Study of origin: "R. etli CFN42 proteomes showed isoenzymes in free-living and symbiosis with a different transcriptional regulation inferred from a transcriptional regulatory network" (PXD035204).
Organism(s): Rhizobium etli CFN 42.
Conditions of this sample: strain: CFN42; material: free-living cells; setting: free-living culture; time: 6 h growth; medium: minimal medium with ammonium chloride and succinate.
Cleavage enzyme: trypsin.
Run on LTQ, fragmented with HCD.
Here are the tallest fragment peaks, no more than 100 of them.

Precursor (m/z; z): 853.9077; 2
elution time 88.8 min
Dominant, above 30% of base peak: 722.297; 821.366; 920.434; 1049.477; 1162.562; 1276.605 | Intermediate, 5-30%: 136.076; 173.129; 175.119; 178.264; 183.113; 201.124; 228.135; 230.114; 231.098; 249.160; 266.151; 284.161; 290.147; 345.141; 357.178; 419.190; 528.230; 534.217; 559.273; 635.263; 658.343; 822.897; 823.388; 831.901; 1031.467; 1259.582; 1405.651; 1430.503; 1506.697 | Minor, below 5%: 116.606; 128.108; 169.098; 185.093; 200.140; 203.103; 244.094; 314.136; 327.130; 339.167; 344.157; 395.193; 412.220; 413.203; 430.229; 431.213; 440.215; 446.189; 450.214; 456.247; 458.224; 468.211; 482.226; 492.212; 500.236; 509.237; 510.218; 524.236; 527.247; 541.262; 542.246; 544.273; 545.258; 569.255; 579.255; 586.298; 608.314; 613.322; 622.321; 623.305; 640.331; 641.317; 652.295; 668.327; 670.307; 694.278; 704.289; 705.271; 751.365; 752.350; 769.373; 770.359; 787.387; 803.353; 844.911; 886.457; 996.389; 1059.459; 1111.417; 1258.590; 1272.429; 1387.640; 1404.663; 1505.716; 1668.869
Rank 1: VTTQ[Deamidated]NLEVVSTDEDR, probability 0.99
PTMs: deamidation on Q4
Molecular formula: C69H115N19O31
Calculated monoisotopic mass: 1705.8006 Da
Precursor mass error: +0.1 ppm
Intensity explained: 79%
Bonds covered: 13 of 14
Protein match: Large ribosomal subunit protein uL3 (rplC, Q2K9L6)
Neutral mass: 1705.801 Da
Order not shown by the fragments: V1-T2
Ions assigned:
- 1049.477: y9
- 821.366: y7
- 920.434: y8
- 722.297: y6
- 1276.605: y11
- 1162.562: y10
- 175.119: y1
- 419.190: y3
- 1405.651: y12
- 284.161: b3-H2O
- 1031.467: y9-H2O
- 1506.697: y13
- 635.263: y5
- 201.124: b2
- 173.129: a2
- 345.141: int. TQ[Deamidated]N
- 290.147: y2
- 183.113: b2-H2O
- 1259.582: y11-NH3
- 528.230: b5-NH3
- 534.217: y4
- 231.098: int. TQ[Deamidated]
- 357.178: int. Q[Deamidated]NL
- 658.343: b6
- 228.135: int. NL
- 203.103: int. TT
- 844.911: precursor-H2O++
- 413.203: b4-H2O
- 641.317: b6-NH3
- 1387.640: y12-H2O
- 640.331: b6-H2O
- 185.093: int. TT-H2O
- 527.247: b5-H2O
- 446.189: int. TTQ[Deamidated]N
- 770.359: b7-NH3
- 545.258: b5
- 769.373: b7-H2O
- 456.247: int. NLEV
- 458.224: int. TQ[Deamidated]NL
- 787.387: b7
- 200.140: int. NL-CO
- 327.130: int. TQ[Deamidated]N-H2O
- 705.271: y6-NH3
- 803.353: y7-H2O
- 244.094: int. Q[Deamidated]N
- 886.457: b8
- 431.213: b4
- 1258.590: y11-H2O
- 704.289: y6-H2O